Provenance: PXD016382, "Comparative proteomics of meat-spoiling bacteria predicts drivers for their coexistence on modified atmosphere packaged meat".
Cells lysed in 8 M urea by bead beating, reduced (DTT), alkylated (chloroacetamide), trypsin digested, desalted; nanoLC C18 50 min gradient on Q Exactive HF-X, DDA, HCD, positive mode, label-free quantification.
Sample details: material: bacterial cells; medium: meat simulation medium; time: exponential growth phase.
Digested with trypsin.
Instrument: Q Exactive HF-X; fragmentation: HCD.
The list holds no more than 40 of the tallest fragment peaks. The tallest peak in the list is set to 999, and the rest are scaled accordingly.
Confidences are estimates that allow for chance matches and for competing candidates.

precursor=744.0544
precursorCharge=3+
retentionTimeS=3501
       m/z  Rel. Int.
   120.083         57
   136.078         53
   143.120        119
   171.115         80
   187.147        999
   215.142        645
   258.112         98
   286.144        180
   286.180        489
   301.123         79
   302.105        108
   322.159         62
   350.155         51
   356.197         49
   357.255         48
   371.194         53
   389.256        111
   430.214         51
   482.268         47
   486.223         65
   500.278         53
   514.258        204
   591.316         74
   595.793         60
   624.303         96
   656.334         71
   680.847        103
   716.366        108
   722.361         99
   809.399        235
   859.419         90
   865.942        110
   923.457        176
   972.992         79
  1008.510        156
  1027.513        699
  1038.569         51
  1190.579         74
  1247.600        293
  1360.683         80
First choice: TLAVDLGEALGYPAHMSDLTR (99%)
Modified residues: none
Elemental formula: C97H156N26O32S
Theoretical neutral mass: 2229.1100 Da
Bond coverage: 14 of 20
Neutral mass: 2229.141 Da
Order not fixed by the main ion series: T1-L2, G7-E8, P13-A14, S17-D18, L19-R21
Labelled peaks:
136.078 → imm. Y
143.120 → int AV-28
171.115 → int AV
187.147 → a2
215.142 → b2
258.112 → int GEA
286.144 → int AVD
286.180 → b3
389.256 → y3
430.214 → y7^2
482.268 → b5-18
500.278 → b5
514.258 → y9^2
591.316 → y5
595.793 → y10^2
624.303 → y11^2
680.847 → y12^2
716.366 → y13^2
722.361 → y6
809.399 → y15^2
859.419 → y7
865.942 → y16^2
923.457 → y17^2
972.992 → y18^2
1008.510 → y19^2
1027.513 → y9
1190.579 → y10
1247.600 → y11
1360.683 → y12